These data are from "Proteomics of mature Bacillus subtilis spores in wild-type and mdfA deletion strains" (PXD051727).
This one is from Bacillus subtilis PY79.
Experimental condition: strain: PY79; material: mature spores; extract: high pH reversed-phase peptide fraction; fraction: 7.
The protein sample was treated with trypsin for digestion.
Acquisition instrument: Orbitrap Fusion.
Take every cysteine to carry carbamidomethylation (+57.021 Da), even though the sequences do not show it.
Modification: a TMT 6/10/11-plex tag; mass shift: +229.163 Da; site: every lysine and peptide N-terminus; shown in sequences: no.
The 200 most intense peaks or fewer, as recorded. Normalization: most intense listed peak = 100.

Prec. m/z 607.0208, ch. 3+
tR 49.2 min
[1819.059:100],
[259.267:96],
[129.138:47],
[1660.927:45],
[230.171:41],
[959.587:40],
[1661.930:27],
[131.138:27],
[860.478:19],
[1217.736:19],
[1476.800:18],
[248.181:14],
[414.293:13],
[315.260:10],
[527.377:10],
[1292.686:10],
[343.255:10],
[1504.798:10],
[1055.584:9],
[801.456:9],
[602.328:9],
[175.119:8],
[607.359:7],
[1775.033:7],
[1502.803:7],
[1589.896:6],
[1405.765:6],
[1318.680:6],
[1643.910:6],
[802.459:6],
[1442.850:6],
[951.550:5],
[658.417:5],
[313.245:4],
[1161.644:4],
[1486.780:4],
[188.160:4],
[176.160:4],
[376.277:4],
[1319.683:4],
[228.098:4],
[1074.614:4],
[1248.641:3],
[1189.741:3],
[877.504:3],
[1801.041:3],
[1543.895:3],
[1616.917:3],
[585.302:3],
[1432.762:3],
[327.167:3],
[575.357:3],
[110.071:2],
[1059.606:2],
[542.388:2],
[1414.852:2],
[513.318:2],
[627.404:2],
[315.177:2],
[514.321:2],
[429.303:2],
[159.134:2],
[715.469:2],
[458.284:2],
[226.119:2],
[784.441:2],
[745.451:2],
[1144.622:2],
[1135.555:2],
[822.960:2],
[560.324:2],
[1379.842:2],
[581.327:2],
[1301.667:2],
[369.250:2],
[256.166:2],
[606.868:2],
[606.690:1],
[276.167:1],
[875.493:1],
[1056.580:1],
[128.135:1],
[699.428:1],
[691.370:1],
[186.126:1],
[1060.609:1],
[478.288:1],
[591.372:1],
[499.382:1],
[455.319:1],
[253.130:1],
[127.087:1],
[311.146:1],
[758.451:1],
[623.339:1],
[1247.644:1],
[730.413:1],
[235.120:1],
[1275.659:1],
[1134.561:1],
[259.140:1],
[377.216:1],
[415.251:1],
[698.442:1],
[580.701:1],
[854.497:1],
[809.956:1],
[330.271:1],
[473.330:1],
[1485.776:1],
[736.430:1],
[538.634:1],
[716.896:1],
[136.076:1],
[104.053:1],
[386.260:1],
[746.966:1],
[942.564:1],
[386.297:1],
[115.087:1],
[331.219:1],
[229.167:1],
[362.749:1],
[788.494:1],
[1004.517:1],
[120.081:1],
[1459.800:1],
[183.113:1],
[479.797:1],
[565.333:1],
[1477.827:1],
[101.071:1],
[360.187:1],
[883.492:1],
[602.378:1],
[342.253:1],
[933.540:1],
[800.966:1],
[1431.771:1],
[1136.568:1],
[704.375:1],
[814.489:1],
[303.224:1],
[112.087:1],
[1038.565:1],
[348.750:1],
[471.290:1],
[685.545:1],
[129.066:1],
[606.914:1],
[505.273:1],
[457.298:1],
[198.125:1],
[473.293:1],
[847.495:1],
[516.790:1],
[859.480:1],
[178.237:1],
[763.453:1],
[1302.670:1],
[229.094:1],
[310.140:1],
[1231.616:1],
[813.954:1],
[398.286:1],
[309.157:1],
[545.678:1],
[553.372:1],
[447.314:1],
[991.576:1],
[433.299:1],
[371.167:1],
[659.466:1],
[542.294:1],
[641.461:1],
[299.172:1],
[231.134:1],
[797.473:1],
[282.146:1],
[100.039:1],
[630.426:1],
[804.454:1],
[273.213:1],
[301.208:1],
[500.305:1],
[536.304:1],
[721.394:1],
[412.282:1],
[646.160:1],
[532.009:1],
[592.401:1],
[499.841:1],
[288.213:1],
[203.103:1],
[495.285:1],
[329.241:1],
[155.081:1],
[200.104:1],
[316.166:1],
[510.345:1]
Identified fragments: [(175.119, "y1 +R"), (276.167, "y2 +T"), (377.216, "y3 +T"), (505.273, "y4 +Q"), (602.328, "y5 +P"), (959.587, "y6 +K"), (1074.614, "y7 +D"), (1161.644, "y8 +S"), (581.327, "y8 2+"), (1292.686, "y9 +M"), (1405.765, "y10 +I"), (1476.800, "y11 +A"), (343.255, "b1 +I"), (414.293, "b2 +A"), (527.377, "b3 +I"), (658.417, "b4 +M"), (745.451, "b5 +S"), (860.478, "b6 +D"), (1217.736, "b7 +K"), (1442.850, "b9 +PQ"), (1543.895, "b10 +T"), (259.140, "y2-NH3"), (360.187, "y3-NH3"), (585.302, "y5-NH3"), (942.564, "y6-NH3"), (471.290, "y6-H2O 2+"), (1144.622, "y8-NH3"), (1275.659, "y9-NH3"), (763.453, "b10-H2O 2+"), (315.260, "a1"), (386.297, "a2"), (499.382, "a3"), (630.426, "a4"), (1189.741, "a7"), (1414.852, "a9"), (1819.059, "precursor"), (309.157, "internal PQT-H2O"), (327.167, "internal PQT"), (560.324, "internal SDK"), (691.370, "internal MSDK"), (101.071, "imm Q"), (104.053, "imm M"), (112.087, "imm R-NH3"), (230.171, "intact tag"), (128.135, "reporter"), (129.138, "reporter"), (131.138, "reporter")]
First choice: IAIMSDKPQTTR
How sure: 99%
Elemental formula: C73[13C]8H141N19[15N]2O23S | Mass error: -1.8 ppm | Explained intensity: 51% | Protein: GTPase Era (era, P42182) | Measured neutral mass: 1818.041 Da | Order taken from the database: none